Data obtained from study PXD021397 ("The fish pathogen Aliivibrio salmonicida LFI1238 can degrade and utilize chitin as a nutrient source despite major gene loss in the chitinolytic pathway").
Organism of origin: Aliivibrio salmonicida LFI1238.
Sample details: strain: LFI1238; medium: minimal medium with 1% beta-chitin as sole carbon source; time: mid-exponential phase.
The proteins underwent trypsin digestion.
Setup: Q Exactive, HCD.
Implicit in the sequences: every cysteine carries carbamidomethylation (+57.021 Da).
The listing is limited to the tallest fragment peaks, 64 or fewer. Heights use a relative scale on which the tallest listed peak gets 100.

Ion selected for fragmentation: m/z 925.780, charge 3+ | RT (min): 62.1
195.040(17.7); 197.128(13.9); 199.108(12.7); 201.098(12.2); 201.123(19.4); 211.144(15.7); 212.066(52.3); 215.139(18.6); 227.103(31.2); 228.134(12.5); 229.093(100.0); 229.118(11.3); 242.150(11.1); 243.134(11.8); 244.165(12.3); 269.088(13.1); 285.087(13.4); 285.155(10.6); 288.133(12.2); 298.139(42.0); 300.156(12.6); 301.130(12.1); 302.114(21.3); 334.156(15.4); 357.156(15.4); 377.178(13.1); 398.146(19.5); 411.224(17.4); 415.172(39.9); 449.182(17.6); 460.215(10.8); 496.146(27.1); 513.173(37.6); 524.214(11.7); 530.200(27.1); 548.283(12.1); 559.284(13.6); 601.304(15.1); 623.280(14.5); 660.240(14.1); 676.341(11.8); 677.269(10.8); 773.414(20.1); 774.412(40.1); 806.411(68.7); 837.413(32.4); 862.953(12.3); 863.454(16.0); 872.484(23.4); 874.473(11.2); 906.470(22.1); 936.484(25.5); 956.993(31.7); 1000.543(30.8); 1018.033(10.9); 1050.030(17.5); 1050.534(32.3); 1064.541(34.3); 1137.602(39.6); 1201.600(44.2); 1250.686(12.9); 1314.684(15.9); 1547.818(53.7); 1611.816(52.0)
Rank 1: NNWDFWTSLPEALHQVTIVM[Oxidation]SDR (99%)
Modifications: oxidation on M20; Monoisotopic mass: 2774.3122 Da; Intensity explained: 89%; Bond coverage: 16 of 22; Observed mass: 2774.318 Da
What each peak is: 377.18 [y(3)+] | 524.21 [y(4)+] | 623.28 [y(5)+] | 837.41 [y(7)+] | 936.48 [y(8)+] | 1064.54 [y(9)+] | 1201.60 [y(10)+] | 601.30 [y(10)++] | 1314.68 [y(11)+] | 1611.82 [y(14)+] | 806.41 [y(14)++] | 862.95 [y(15)++] | 906.47 [y(16)++] | 956.99 [y(17)++] | 1050.03 [y(18)++] | 229.09 [b(2)+] | 415.17 [b(3)+] | 530.20 [b(4)+] | 677.27 [b(5)+] | 460.22 [y(4)-CH4SO+] | 559.28 [y(5)-CH4SO+] | 773.41 [y(7)-CH4SO+] | 872.48 [y(8)-CH4SO+] | 1000.54 [y(9)-CH4SO+] | 1137.60 [y(10)-CH4SO+] | 1250.69 [y(11)-CH4SO+] | 1547.82 [y(14)-CH4SO+] | 774.41 [y(14)-CH4SO++] | 874.47 [y(16)-CH4SO++] | 1018.03 [y(18)-CH4SO++] | 212.07 [b(2)-NH3+] | 398.15 [b(3)-NH3+] | 513.17 [b(4)-NH3+] | 660.24 [b(5)-NH3+] | 201.10 [a(2)+] | 197.13 [internal TI-H2O] | 199.11 [internal PE-CO] | 201.12 [internal SL] | 211.14 [internal LP] | 215.14 [internal TI] | 227.10 [internal PE] | 228.13 [internal QV] | 288.13 [internal WT] | 298.14 [internal PEA] | 301.13 [internal NW] | 302.11 [internal WD] | 334.16 [internal FW] | 411.22 [internal LPEA] | 449.18 [internal WDF] | 548.28 [internal PEALH] | 676.34 [internal PEALHQ] | 863.45 [y(15)++ 13C] | 1050.53 [y(18)++ 13C]